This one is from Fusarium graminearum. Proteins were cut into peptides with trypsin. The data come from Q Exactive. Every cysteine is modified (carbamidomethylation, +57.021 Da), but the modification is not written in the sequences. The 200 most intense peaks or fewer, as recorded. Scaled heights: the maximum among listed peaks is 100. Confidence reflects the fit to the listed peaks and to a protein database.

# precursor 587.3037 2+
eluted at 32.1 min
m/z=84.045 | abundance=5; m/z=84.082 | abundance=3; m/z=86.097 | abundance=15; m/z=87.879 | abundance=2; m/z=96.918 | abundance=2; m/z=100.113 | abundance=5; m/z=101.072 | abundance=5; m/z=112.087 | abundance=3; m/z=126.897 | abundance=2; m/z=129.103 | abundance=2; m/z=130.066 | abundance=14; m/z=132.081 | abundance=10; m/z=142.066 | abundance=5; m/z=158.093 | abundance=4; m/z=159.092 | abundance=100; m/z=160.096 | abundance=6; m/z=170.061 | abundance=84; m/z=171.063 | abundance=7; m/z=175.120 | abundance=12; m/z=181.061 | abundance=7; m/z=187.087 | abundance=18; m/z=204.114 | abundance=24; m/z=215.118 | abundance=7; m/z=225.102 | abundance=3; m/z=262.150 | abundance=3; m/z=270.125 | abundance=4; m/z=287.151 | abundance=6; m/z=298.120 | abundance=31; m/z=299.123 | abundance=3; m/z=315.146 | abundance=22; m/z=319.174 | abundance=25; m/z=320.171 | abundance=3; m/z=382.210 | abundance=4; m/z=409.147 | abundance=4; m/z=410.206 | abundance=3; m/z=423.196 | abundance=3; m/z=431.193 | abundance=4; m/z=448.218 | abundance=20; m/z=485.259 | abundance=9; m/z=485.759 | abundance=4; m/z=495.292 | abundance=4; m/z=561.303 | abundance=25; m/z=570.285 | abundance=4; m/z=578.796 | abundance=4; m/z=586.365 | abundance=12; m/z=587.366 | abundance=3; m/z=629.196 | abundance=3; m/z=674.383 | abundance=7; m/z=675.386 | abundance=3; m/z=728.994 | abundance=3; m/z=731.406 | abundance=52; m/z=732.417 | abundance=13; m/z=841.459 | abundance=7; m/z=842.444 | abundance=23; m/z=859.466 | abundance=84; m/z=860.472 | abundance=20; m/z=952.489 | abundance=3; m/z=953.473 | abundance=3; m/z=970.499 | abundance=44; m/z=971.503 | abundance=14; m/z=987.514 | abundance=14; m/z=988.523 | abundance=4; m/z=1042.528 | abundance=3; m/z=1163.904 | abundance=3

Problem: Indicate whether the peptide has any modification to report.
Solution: None.

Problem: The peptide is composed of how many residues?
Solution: 10 residues long.

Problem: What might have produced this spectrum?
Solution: WQQGLIEGSR
Match confidence: 99%

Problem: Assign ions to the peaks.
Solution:
175.120  y1+
262.150  y2+
319.174  y3+
448.218  y4+
561.303  y5+
674.383  y6+
731.406  y7+
859.466  y8+
987.514  y9+
315.146  b2+
158.093  y1-NH3+
431.193  y4-NH3+
841.459  y8-H2O+
842.444  y8-NH3+
970.499  y9-NH3+
485.259  y9-H2O++
298.120  b2-NH3+
287.151  a2+
578.796  prec-NH3++
84.045  E-H2O immonium
86.097  L/I immonium
101.072  Q immonium
112.087  R-NH3 immonium
159.092  W immonium
160.096  W immonium isotope
299.123  b2-NH3+ isotope
485.759  y9-H2O++ isotope
675.386  y6+ isotope
860.472  y8+ isotope
971.503  y9-NH3+ isotope
988.523  y9+ isotope

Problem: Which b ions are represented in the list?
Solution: b2.

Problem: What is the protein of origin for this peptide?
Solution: Methyltransferase (FUG_LOCUS211505, A0A2H3HCI9, Gibberella zeae), residues 205 to 214.